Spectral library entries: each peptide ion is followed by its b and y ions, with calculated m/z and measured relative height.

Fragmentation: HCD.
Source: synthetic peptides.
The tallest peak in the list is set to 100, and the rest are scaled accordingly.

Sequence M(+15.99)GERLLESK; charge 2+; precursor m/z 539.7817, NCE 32
147.1128 ... 32 y1
205.0641 ... 3 b2
234.1448 ... 100 y2
302.1496 ... 1 b5++
334.1067 ... 3 b3
358.6916 ... 1 b6++
363.1874 ... 8 y3
373.2320 ... 1 y6++
423.2129 ... 4 b7++
466.2640 ... 3 y8++
476.2715 ... 4 y4
490.2079 ... 4 b4
589.3555 ... 3 y5
603.2919 ... 7 b5
716.3760 ... 15 b6
745.4567 ... 3 y6
845.4186 ... 58 b7
931.5208 ... 4 y8
932.4506 ... 14 b8

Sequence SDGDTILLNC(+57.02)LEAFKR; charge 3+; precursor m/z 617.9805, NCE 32
175.1190 ... 36 y1
203.0663 ... 74 b2
260.0877 ... 22 b3
261.1634 ... 16 y4++
303.2139 ... 13 y2
375.1147 ... 22 b4
450.2823 ... 17 y3
462.2420 ... 17 y7++
476.1623 ... 10 b5
519.2635 ... 45 y8++
521.3195 ... 30 y4
575.8055 ... 65 y9++
589.2464 ... 6 b6
632.3475 ... 100 y10++
650.3621 ... 45 y5
688.8896 ... 31 y11++
739.4134 ... 17 y12++
763.4461 ... 34 y6
796.9269 ... 9 y13++
825.4376 ... 40 y14++
882.9511 ... 5 y15++
923.4767 ... 44 y7
1037.5197 ... 79 y8
1150.6038 ... 45 y9
1263.6877 ... 30 y10

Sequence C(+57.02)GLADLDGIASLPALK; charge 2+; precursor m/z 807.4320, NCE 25
147.1128 ... 19 y1
218.0594 ... 26 b2
260.1969 ... 7 y2
331.1435 ... 84 b3
402.1806 ... 33 b4
428.2867 ... 100 y4
517.2075 ... 33 b5
541.3708 ... 17 y5
628.4028 ... 26 y6
630.2916 ... 23 b6
699.4399 ... 60 y7
745.3185 ... 28 b7
869.5455 ... 53 y9
915.4241 ... 19 b9
984.5724 ... 71 y10
986.4612 ... 12 b10
1073.4932 ... 5 b11
1097.6565 ... 44 y11
1186.5773 ... 14 b12
1212.6835 ... 68 y12
1283.7206 ... 55 y13
1396.8046 ... 7 y14

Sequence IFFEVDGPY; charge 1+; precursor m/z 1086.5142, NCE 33
261.1598 ... 100 b2
279.1339 ... 67 y2
336.1554 ... 32 y3
408.2282 ... 51 b3
451.1823 ... 9 y4
537.2708 ... 45 b4
550.2507 ... 10 y5
636.3392 ... 5 b5
679.2933 ... 2 y6
751.3661 ... 4 b6
826.3618 ... 2 y7

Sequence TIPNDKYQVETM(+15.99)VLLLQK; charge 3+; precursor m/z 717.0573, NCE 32
147.1128 ... 95 y1
215.1390 ... 95 b2
275.1714 ... 50 y2
388.2554 ... 75 y3
481.2912 ... 10 y8++
501.3395 ... 80 y4
614.4236 ... 75 y5
713.4920 ... 55 y6
804.9551 ... 20 y13++
824.9162 ... 10 b14++
860.5274 ... 20 y7
862.4686 ... 25 y14++
919.4901 ... 20 y15++
961.5751 ... 45 y8
968.0164 ... 100 y16++
1090.6177 ... 40 y9
1188.5895 ... 10 b10
1189.6860 ... 25 y10
1317.7446 ... 15 y11
1480.8080 ... 15 y12